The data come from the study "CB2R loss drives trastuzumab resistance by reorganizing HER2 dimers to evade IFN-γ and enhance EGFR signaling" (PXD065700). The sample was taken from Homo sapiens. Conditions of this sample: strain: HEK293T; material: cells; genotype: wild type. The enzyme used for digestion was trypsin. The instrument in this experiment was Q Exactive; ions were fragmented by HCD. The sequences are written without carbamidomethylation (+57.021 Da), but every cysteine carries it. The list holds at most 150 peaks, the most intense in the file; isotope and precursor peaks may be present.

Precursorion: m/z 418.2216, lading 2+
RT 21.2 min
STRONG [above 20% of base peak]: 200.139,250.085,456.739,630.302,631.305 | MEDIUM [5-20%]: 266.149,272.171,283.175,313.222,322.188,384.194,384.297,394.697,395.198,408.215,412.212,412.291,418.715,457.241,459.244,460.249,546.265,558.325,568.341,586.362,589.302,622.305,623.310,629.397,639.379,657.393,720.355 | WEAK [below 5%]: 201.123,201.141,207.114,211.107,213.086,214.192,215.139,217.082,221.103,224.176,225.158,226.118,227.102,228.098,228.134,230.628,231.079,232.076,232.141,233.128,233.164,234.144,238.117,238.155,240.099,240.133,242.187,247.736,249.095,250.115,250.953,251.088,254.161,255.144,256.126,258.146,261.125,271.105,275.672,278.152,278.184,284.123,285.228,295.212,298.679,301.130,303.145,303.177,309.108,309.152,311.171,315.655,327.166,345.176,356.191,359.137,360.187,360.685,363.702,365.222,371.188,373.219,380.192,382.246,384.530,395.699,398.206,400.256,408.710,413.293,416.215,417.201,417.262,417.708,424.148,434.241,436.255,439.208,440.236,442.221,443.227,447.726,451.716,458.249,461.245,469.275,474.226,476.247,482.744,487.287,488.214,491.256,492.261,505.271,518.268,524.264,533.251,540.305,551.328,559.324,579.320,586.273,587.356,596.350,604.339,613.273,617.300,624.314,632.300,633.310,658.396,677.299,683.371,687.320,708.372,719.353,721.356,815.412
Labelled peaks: y(2) +AC at 250.085 | y(4) +SS at 424.148 | b(2) +KL at 242.187 | b(3) +A at 313.222 | b(4) +V at 412.291 | b(6) +SS at 586.362 | b(7) +A at 657.393 | y(2)-H2O at 232.076 | b(2)-H2O at 224.176 | b(2)-NH3 at 225.158 | b(3)-H2O at 295.212 | b(6)-H2O at 568.341 | b(7)-H2O at 639.379 | a(2) at 214.192 | a(3) at 285.228 | a(4) at 384.297 | a(7) at 629.397 | y(2) 13C at 251.088 | b(4) 13C at 413.293 | b(7) 13C at 658.396
Assignment: KLAVSSAC
Est. probability: 0.95
Formula: C34H62N10O12S; Precursor mass error: +2.0 ppm; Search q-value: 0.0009; Source protein: Protein transport protein Sec23B (SEC23B, Q15437); Taxon: Homo sapiens; Measured neutral mass: 834.429 Da